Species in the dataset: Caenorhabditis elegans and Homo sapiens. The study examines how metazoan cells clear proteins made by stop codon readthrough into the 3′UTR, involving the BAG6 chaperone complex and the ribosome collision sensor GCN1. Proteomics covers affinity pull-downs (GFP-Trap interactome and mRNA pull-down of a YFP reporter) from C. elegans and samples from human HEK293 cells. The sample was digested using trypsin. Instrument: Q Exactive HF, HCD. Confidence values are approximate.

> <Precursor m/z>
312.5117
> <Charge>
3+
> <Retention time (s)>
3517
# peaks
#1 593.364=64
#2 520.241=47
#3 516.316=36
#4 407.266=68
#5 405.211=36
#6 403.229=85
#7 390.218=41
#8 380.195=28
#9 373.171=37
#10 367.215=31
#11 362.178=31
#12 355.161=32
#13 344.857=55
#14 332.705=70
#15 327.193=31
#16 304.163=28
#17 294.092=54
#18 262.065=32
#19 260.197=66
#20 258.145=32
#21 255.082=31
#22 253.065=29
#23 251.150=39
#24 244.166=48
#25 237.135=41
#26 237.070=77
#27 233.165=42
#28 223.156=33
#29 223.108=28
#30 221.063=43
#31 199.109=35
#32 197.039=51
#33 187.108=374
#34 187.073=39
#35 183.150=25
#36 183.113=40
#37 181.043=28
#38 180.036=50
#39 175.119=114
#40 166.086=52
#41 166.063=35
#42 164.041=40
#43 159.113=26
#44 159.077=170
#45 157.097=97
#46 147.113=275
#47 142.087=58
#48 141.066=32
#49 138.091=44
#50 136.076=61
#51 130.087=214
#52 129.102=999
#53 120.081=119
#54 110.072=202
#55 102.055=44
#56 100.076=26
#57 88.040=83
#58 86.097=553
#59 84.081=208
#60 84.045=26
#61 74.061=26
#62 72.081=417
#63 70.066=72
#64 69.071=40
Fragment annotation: y1 at 147.113, y1++ at 74.061, y2 at 260.197, y3 at 407.266, y4 at 593.364, y5++ at 332.705, y6++ at 390.218, b2 at 157.097, y1-NH3 at 130.087, a2 at 129.102, internal DA-CO at 159.077, internal DA at 187.073, internal AK(+58.01) at 258.145, internal DAK(+58.01) at 373.171, internal AK(+58.01)F at 405.211, internal DAK(+58.01)F at 520.241, immonium V at 72.081, immonium K-NH3 at 84.081, immonium L/I at 86.097, immonium D at 88.040, immonium F at 120.081
Call: GVDAK(+58.01)FIK
Chance of being right: 75%
Measured neutral mass: 934.513 Da